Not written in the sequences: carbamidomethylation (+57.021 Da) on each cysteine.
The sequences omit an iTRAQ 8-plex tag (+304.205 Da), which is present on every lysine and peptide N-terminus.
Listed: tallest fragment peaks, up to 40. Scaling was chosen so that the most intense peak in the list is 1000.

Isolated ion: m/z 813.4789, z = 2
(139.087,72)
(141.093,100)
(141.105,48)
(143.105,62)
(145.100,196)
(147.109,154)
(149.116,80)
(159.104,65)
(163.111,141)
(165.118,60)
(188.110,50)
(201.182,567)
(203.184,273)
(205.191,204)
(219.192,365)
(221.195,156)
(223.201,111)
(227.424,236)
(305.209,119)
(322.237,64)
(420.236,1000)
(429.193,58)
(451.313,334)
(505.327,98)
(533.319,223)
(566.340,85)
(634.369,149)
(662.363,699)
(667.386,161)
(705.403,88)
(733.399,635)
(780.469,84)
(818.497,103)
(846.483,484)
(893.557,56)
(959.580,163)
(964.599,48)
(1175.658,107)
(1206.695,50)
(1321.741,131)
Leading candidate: DLEALLTDK (confidence 99%)
Mass error: -4.0 ppm | Bonds covered: 8 of 8 | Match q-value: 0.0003 | Precursor neutral mass: 1624.943 Da | Stretches of unproven order: none
What each peak is: 305.209 tag ion | 420.236 b1 | 451.313 y1 | 505.327 a2 | 533.319 b2 | 566.340 y2 | 634.369 a3 | 662.363 b3 | 667.386 y3 | 705.403 a4 | 733.399 b4 | 780.469 y4 | 846.483 b5 | 893.557 y5 | 959.580 b6 | 964.599 y6 | 1175.658 b8 | 1206.695 y8

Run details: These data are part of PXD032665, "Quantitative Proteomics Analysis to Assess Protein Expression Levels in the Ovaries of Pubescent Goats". The specimen is from Capra hircus. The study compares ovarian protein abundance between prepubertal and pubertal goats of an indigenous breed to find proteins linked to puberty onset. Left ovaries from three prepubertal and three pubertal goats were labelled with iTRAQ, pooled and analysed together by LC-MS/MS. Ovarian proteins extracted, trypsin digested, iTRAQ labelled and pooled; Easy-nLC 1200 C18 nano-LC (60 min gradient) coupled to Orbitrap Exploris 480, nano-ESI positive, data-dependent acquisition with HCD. Enzymatic digestion was performed using trypsin.